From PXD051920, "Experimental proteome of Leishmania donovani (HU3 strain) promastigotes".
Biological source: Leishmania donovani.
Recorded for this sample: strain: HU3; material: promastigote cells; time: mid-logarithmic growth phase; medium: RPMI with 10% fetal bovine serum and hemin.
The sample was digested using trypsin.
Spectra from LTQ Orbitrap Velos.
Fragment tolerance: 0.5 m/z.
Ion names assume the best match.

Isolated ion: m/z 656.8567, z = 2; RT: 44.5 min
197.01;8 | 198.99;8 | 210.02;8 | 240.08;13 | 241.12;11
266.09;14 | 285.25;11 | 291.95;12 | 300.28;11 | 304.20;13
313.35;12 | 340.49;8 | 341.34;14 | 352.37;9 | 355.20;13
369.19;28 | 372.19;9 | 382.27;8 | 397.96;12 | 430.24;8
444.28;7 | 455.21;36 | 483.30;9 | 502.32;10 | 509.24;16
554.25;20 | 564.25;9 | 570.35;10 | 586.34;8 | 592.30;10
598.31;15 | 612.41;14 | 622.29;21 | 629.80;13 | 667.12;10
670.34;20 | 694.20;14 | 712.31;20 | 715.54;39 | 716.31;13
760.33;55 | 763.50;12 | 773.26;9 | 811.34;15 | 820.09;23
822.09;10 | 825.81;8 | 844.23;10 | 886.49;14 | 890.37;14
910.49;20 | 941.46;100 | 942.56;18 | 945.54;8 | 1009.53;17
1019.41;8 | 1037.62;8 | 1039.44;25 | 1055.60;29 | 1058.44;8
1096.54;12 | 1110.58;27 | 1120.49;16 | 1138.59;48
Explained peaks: 304.20 (y2 +ER); 502.32 (y4 +VV); 715.54 (y6 +NV); 941.46 (y8 +PE); 1055.60 (y9 +N); 372.19 (b3 +TRN); 598.31 (b5 +PE); 712.31 (b6 +N); 811.34 (b7 +V); 910.49 (b8 +V); 1009.53 (b9 +V); 1138.59 (b10 +E); 240.08 (b2-18); 355.20 (b3-17); 1120.49 (b10-18); 1110.58 (a10); 942.56 (y8+i)
Best candidate: TRNPENVVVER
Conf.: very strong
Other candidates: -
Mods: none; Theoretical neutral mass: 1311.6895 Da; Precursor error: +7.1 ppm; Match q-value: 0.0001; Protein match: Alba family protein (CGC20_21265, A0A3S7X842); Residues whose order the peaks leave open: T1-R2, P4-E5